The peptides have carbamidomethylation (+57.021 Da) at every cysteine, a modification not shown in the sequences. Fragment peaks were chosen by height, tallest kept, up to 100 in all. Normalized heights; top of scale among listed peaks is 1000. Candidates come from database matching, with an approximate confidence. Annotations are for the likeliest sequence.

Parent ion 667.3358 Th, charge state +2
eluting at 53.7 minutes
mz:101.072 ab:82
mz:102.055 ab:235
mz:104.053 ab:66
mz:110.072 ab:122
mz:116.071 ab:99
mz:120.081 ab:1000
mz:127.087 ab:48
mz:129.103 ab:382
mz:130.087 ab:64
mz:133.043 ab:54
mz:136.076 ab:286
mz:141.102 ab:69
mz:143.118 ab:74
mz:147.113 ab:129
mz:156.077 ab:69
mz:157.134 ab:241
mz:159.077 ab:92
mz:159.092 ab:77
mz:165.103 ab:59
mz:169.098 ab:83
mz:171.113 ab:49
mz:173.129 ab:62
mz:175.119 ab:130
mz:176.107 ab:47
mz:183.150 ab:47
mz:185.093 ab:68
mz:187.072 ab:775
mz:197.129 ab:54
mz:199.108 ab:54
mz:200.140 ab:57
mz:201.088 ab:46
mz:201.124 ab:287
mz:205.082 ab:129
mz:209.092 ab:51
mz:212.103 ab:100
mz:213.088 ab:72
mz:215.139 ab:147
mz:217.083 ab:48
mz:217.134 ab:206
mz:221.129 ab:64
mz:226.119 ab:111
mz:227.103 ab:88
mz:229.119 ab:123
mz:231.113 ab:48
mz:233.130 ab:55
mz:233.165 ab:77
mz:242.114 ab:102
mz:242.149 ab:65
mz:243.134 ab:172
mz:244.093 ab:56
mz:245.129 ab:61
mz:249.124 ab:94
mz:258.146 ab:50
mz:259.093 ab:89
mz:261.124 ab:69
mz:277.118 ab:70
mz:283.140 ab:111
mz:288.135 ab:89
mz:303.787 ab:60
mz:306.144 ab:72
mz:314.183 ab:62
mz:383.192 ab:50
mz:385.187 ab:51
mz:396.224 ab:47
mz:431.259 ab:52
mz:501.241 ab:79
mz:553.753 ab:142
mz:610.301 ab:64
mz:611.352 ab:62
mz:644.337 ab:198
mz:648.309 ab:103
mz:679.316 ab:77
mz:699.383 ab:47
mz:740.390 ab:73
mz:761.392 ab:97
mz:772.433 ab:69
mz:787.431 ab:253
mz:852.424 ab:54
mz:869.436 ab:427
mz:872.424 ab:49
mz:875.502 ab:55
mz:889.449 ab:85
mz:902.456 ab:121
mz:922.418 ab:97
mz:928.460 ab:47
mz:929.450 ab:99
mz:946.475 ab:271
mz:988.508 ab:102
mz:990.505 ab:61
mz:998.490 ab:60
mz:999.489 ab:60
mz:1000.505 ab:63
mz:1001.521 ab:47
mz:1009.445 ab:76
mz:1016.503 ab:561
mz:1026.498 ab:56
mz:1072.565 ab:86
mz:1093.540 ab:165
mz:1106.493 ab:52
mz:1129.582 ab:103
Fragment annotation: 102.055 imm. E, 120.081 imm. F, 187.072 y2-H2O, 200.140 b2, 205.082 y2, 283.140 internal ANP, 314.183 b3, 611.352 b6, 740.390 b7, 869.436 b8, 988.508 a9, 998.490 b9-H2O, 999.489 b9-H2O isotope, 1016.503 b9, 1129.582 b10
Top hit: KANPSLEEFIEG [99%]
PTMs: none
Theoretical neutral mass: 1332.6561 Da
Bonds covered: 7 of 11
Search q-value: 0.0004
Source protein: Myosin-2 essential light chain-like (LOC116297489, A0A6P8I212)
Location: 76-87

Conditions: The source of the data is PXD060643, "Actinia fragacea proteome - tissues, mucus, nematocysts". Sample species: Actinia fragacea. Sample details: extract: SDT buffer protein extract, trypsin digest. Proteolysis: trypsin. These are HCD spectra acquired on Q Exactive HF.